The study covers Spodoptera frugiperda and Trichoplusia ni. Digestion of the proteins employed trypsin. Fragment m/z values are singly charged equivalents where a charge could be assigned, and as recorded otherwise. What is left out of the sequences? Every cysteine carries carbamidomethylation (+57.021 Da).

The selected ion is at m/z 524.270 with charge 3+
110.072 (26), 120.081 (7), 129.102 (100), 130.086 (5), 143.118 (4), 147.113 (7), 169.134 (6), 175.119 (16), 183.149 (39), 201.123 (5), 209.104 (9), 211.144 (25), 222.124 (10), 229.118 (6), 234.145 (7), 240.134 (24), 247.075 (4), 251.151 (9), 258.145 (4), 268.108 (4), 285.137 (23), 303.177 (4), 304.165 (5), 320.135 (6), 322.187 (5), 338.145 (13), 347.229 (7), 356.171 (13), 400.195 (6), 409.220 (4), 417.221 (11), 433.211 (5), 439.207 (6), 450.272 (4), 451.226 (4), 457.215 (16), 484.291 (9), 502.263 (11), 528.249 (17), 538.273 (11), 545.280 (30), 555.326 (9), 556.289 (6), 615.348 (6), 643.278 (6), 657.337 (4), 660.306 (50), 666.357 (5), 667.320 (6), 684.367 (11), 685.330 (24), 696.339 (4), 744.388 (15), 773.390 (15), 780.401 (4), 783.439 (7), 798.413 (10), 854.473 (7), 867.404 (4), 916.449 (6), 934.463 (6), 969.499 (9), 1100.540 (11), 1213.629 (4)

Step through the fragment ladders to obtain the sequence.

The neutral mass calculated from the precursor m/z 524.270 and charge 3+ is 1569.788 Da.

y ions in order from the C-terminus, measured from water plus a proton (19.018):
y1 175.119: +156.101 = R
y2 303.177: +128.058 = Q
y3 417.221: +114.044 = N
y4 545.280: +128.059 = Q
y5 660.306: +115.026 = D
y6 773.390: +113.084 = L/I
Subtracting the last y ion from MH+: 797.41 = a gap, not read here

With a proton (1.007) as the starting point, the b ladder from the N-terminus reads:
b2 285.137: +284.130 = a gap that may be F + H (this step gives no order)
b3 356.171: +71.034 = A
b4 457.215: +101.044 = T
b5 556.289: +99.074 = V
b6 685.330: +129.041 = E
b7 798.413: +113.083 = L/I

Together the steps give {284.130}ATVELLDQNQR, with each open stretch written as its mass. Leu and Ile weigh the same, so both are written L.

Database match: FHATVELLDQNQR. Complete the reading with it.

284.130: FH, 284.127 by calculation
Whole peptide: calculated 1569.790 Da, measured 1569.788.

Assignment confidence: secure
Marked peaks:
| m/z | ion |
|---|---|
| 660.31 | y5 |
| 545.28 | y4 |
| 110.07 | Imm-H |
| 685.33 | b6 |
| 285.14 | b2 |
| 528.25 | y4-NH3 |
| 457.22 | b4 |
| 175.12 | y1 |
| 773.39 | y6 |
| 356.17 | b3 |
| 538.27 | b5-H2O |
| 417.22 | y3 |
| 798.41 | b7 |
| 209.10 | internal HA |
| 120.08 | Imm-F |
| 439.21 | b4-H2O |
| 667.32 | b6-H2O |
| 556.29 | b5 |
| 643.28 | y5-NH3 |
| 229.12 | internal VE |
| 400.20 | y3-NH3 |
| 201.12 | internal TV |
| 303.18 | y2 |
| 780.40 | b7-H2O |
| 657.34 | a6 |
| 409.22 | internal HATV |